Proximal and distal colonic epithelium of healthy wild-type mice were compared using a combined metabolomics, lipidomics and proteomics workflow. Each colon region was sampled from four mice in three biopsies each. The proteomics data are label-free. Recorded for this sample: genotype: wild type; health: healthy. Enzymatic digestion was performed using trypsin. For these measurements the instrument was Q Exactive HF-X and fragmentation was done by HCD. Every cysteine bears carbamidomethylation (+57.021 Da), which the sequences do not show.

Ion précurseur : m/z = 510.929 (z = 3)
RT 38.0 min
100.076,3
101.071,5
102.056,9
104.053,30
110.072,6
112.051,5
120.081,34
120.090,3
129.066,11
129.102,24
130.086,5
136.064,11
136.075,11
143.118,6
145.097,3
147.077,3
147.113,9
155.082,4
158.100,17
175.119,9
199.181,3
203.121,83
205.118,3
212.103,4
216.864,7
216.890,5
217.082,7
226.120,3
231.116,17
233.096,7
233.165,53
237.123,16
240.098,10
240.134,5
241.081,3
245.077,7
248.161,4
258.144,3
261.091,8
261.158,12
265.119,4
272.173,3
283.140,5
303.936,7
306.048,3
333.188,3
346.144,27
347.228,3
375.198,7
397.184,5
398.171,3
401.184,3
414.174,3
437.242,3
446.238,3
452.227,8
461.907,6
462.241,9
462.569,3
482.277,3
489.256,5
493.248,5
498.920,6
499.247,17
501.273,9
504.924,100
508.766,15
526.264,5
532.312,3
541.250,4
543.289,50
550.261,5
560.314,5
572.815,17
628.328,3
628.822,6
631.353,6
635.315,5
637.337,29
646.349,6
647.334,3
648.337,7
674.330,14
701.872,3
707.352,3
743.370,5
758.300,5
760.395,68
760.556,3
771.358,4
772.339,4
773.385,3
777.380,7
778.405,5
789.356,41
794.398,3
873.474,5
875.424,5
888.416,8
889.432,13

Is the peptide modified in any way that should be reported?
No modification to report.

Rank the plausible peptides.
- EQEKLREEWQR (prob. 99%)

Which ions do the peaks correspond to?
175.119 [y1], 489.256 [y3], 452.227 [y6^2+], 508.766 [y7^2+], 572.815 [y8^2+], 637.337 [y9^2+], 628.328 [b5], 628.822 [y9-NH3^2+], 240.098 [b2-H2O], 241.081 [b2-NH3], 102.056 [a1], 504.924 [precursor-H2O^3+], 101.071 [Imm-Q]
Likely interfering peptide: MVDMPANNK, 2+, precursor 510.24. Ions: 147.113 [y1], 231.116 [b2], 261.158 [y2], 346.144 [b3], 375.198 [y3], 446.238 [y4], 543.289 [y5], 674.330 [y6], 789.356 [y7]